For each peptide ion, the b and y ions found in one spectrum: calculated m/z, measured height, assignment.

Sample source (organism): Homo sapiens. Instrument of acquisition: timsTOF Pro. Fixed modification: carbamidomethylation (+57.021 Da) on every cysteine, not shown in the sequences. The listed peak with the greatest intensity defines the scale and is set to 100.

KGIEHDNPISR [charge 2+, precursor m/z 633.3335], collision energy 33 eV
299.208 : 72.4 b3
428.250 : 56.2 b4
472.288 : 100.0 y4
565.309 : 60.9 b5
586.331 : 90.5 y5
701.358 : 71.4 y6
838.417 : 68.6 y7
1004.516 : 23.8 b9
1080.543 : 10.5 y9
1137.565 : 32.4 y10

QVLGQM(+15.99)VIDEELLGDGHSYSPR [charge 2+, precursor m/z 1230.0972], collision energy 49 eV
272.172 : 72.8 y2
359.204 : 100.0 y3
522.267 : 8.8 y4
609.299 : 55.3 y5
673.334 : 56.2 b6
746.358 : 43.0 y6
772.402 : 39.5 b7
803.379 : 19.3 y7
885.486 : 21.1 b8
975.428 : 21.9 y9
1000.513 : 9.6 b9
1088.512 : 74.6 y10
1201.596 : 38.6 y11
1371.682 : 22.8 b12
1574.708 : 33.3 y14

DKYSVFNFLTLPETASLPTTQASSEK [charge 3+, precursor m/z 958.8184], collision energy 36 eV
244.129 : 31.2 b2
363.187 : 31.8 y3
426.209 : 30.2 y8++
450.219 : 19.8 y4
474.735 : 68.8 y9++
494.225 : 27.1 b4
501.240 : 14.1 b8++
521.257 : 26.0 y5
531.277 : 66.2 y10++
574.793 : 38.5 y11++
593.293 : 44.3 b5
608.306 : 42.2 b10++
610.312 : 58.8 y12++
649.315 : 12.0 y6
660.836 : 25.0 y13++
664.848 : 45.8 b11++
713.374 : 18.2 b12++
725.357 : 33.9 y14++
740.361 : 13.0 b6
750.363 : 22.4 y7
773.883 : 56.8 y15++
777.896 : 35.9 b13++
828.419 : 52.1 b14++
830.425 : 24.5 y16++
851.411 : 22.4 y8
863.938 : 39.1 b15++
880.949 : 17.2 y17++
907.454 : 31.8 b16++
937.491 : 49.0 y18++
948.463 : 100.0 y9
963.996 : 29.7 b17++
1001.473 : 22.4 b8
1011.026 : 43.8 y19++
1012.522 : 5.2 b18++
1061.547 : 34.9 y10
1114.557 : 31.2 b9
1141.581 : 11.5 y21++
1148.579 : 24.5 y11
1177.599 : 37.5 b21++
1191.115 : 5.2 y22++
1213.118 : 20.8 b22++
1215.604 : 24.5 b10
1219.616 : 20.8 y12
1320.664 : 16.7 y13
1328.688 : 11.5 b11
1449.707 : 19.3 y14
1554.784 : 13.5 b13

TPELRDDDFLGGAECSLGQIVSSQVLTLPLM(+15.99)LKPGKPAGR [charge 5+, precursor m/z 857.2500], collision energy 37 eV
264.666 : 98.7 y5++
299.171 : 75.0 b5++
400.230 : 47.4 y4
471.712 : 32.9 b8++
535.811 : 34.9 y10++
545.246 : 46.7 b9++
585.347 : 22.4 y6
592.353 : 36.8 y11++
597.336 : 30.9 b5
601.788 : 50.0 b10++
630.299 : 46.7 b11++
640.879 : 93.4 y12++
658.810 : 39.5 b12++
682.399 : 71.0 y7
694.328 : 82.9 b13++
697.421 : 59.2 y13++
747.945 : 54.0 y14++
758.849 : 45.4 b14++
804.487 : 100.0 y15++
810.494 : 38.2 y8
854.021 : 30.3 y16++
882.381 : 28.3 b16++
918.050 : 63.1 y17++
923.578 : 25.0 y9
938.923 : 36.8 b17++
942.416 : 34.9 b8
961.566 : 37.5 y18++
967.433 : 44.7 b18++
1005.082 : 62.5 y19++
1031.463 : 49.3 b19++
1054.617 : 56.6 y20++
1088.005 : 31.6 b20++
1089.485 : 37.5 b9
1111.159 : 32.2 y21++
1137.539 : 73.7 b21++
1181.055 : 31.6 b22++
1202.569 : 72.4 b10
1203.699 : 22.4 y23++
1259.590 : 17.8 b11
1280.751 : 33.5 y12
1288.600 : 29.0 b24++

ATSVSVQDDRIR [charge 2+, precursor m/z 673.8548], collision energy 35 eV
288.203 : 6.6 y2
444.304 : 9.8 y3
446.225 : 4.2 b5
545.293 : 1.3 b6
559.331 : 7.5 y4
673.352 : 4.2 b7
674.358 : 100.0 y5
788.378 : 7.8 b8
802.417 : 7.5 y6
903.405 : 5.0 b9
988.517 : 5.4 y8
1172.591 : 3.1 b11
1174.617 : 3.1 y10

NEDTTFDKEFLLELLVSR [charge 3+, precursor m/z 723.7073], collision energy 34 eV
244.093 : 34.7 b2
262.151 : 33.6 y2
359.120 : 30.3 b3
361.219 : 28.9 y3
415.261 : 31.4 y7++
460.167 : 19.5 b4
471.803 : 24.5 y8++
474.303 : 62.8 y4
540.728 : 33.2 b9++
561.215 : 20.6 b5
587.388 : 82.3 y5
614.262 : 36.1 b10++
670.804 : 32.5 b11++
673.906 : 24.9 y11++
708.284 : 8.3 b6
716.430 : 100.0 y6
731.419 : 20.2 y12++
791.867 : 52.0 b13++
823.310 : 8.7 b7
829.514 : 36.1 y7
855.477 : 22.4 y14++
906.001 : 14.1 y15++
942.598 : 15.2 y8
951.405 : 19.5 b8
954.485 : 9.0 b16++
963.515 : 30.3 y16++
1028.036 : 10.5 y17++
1080.448 : 17.0 b9
1089.667 : 7.6 y9
1218.709 : 9.0 y10
1227.516 : 15.5 b10
1340.600 : 20.6 b11

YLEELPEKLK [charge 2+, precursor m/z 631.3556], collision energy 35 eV
260.197 : 33.0 y2
277.155 : 29.0 b2
388.292 : 10.4 y3
406.197 : 9.1 b3
517.334 : 4.6 y4
535.240 : 19.3 b4
614.387 : 100.0 y5
648.324 : 9.5 b5
727.471 : 34.3 y6
745.377 : 13.7 b6
856.514 : 19.7 y7
874.419 : 9.3 b7
985.556 : 42.7 y8
1098.641 : 14.8 y9
1115.598 : 5.3 b9

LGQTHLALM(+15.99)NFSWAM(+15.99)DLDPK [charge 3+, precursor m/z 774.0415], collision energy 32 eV
244.166 : 57.8 y2
299.171 : 55.6 b3
359.193 : 28.9 y3
400.219 : 42.2 b4
472.277 : 34.8 y4
491.263 : 45.2 b9++
496.231 : 46.7 y8++
537.278 : 34.1 b5
539.747 : 47.4 y9++
548.284 : 65.2 b10++
587.304 : 33.3 y5
613.282 : 65.9 y10++
621.819 : 34.8 b11++
665.335 : 57.0 b12++
721.399 : 100.0 b7
734.339 : 64.5 y6
743.821 : 44.4 y12++
758.374 : 51.9 b13++
793.893 : 7.4 b14++
805.376 : 56.3 y7
834.483 : 8.1 b8
981.466 : 51.9 b17++
981.519 : 16.3 b9
991.455 : 48.1 y8
1038.979 : 41.5 b18++
1078.487 : 24.4 y9
1095.562 : 8.1 b10
1225.556 : 35.5 y10
1242.630 : 29.6 b11
1329.662 : 19.3 b12

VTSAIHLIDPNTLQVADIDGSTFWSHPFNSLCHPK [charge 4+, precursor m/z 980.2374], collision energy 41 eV
201.123 : 30.9 b2
244.166 : 19.9 y2
288.155 : 10.6 b3
359.193 : 36.5 b4
381.224 : 30.9 y3
472.277 : 9.7 b5
541.255 : 27.5 y4
581.317 : 38.5 b11++
609.336 : 36.9 b6
631.841 : 100.0 b12++
654.339 : 23.3 y5
688.383 : 44.1 b13++
722.420 : 8.9 b7
752.412 : 50.0 b14++
755.356 : 18.6 y12++
801.946 : 40.7 b15++
828.891 : 26.7 y13++
835.504 : 19.1 b8
837.465 : 12.3 b16++
855.414 : 11.0 y7
894.978 : 35.2 b17++
950.531 : 18.6 b9
951.441 : 31.8 y16++
951.520 : 13.1 b18++
1008.955 : 11.4 y17++
1065.497 : 18.2 y18++
1099.535 : 9.3 y9
1123.010 : 63.1 y19++
1158.529 : 82.6 y20++
1205.118 : 19.1 b23++
1208.063 : 21.2 y21++
1236.594 : 11.4 y10
1262.674 : 30.5 b12
1272.092 : 20.3 y22++
1323.626 : 14.0 y11
1328.634 : 20.8 y23++
1375.758 : 25.4 b13
1484.706 : 27.1 y26++

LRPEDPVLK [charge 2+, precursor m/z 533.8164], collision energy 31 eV
260.197 : 15.5 y2
270.192 : 9.9 b2
359.265 : 4.9 y3
456.318 : 29.9 y4
496.288 : 21.8 b4
571.345 : 5.3 y5
611.315 : 100.0 b5
708.367 : 16.5 b6
797.440 : 9.7 y7
807.436 : 18.9 b7
920.520 : 17.9 b8

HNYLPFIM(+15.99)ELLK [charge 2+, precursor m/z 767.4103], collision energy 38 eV
252.109 : 86.5 b2
415.172 : 100.0 b3
528.257 : 56.2 b4
649.359 : 25.9 y5
762.443 : 68.6 y6
772.378 : 47.2 b6
1006.564 : 40.5 y8
1119.648 : 49.4 y9
1161.540 : 11.2 b9
1282.712 : 12.4 y10
1396.755 : 23.6 y11

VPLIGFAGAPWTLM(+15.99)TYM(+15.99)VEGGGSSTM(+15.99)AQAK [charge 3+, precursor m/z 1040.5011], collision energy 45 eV
310.213 : 61.0 b3
346.208 : 56.9 y3
417.246 : 19.5 y4
423.297 : 62.6 b4
564.281 : 27.6 y5
619.788 : 37.4 y13++
627.386 : 65.0 b6
665.329 : 21.9 y6
693.305 : 52.1 y14++
698.424 : 50.4 b7
752.361 : 29.3 y7
755.445 : 11.4 b8
774.837 : 37.4 y15++
825.361 : 56.9 y16++
826.482 : 100.0 b9
839.393 : 45.5 y8
896.414 : 60.2 y9
923.535 : 17.1 b10
953.436 : 26.0 y10
955.421 : 39.8 y18++
1005.944 : 49.6 y19++
1010.457 : 40.6 y11
1109.614 : 31.7 b11
1139.500 : 56.9 y12
1147.510 : 18.7 y21++
1183.029 : 21.1 y22++
1210.662 : 8.1 b12
1238.568 : 30.1 y13
1247.058 : 64.2 y24++
1323.746 : 32.5 b13
1385.604 : 28.5 y14
1470.781 : 17.1 b14

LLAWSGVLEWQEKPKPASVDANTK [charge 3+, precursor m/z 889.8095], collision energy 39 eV
298.213 : 73.1 b3
433.241 : 31.5 y4
484.292 : 40.8 b4
564.306 : 46.9 y11++
571.324 : 55.4 b5
628.345 : 21.5 b6
647.336 : 9.2 y6
727.414 : 18.5 b7
849.944 : 49.2 y15++
902.458 : 51.6 y9
914.465 : 24.6 y16++
971.007 : 40.0 y17++
1020.542 : 100.0 y18++
1049.052 : 45.4 y19++
1092.568 : 58.4 y20++
1118.094 : 18.5 b20++
1185.608 : 47.7 y21++
1221.127 : 44.6 y22++

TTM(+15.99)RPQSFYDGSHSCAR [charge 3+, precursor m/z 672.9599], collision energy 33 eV
302.150 : 51.7 b5++
315.642 : 65.6 y5++
359.158 : 40.6 y6++
387.669 : 100.0 y7++
406.187 : 27.8 y3
409.695 : 47.8 b7++
445.183 : 50.5 y8++
483.229 : 35.5 b8++
493.219 : 47.8 y4
506.239 : 19.4 b4
603.292 : 48.9 b5
630.278 : 60.0 y5
643.765 : 24.4 y11++
650.785 : 48.3 b11++
717.310 : 41.7 y6
731.350 : 27.2 b6
756.320 : 27.2 y13++
774.331 : 46.7 y7
818.383 : 33.9 b7
889.358 : 96.7 y8
907.888 : 28.3 y15++
958.412 : 41.7 y16++
965.451 : 40.6 b8
1052.421 : 28.3 y9
1243.541 : 18.9 b10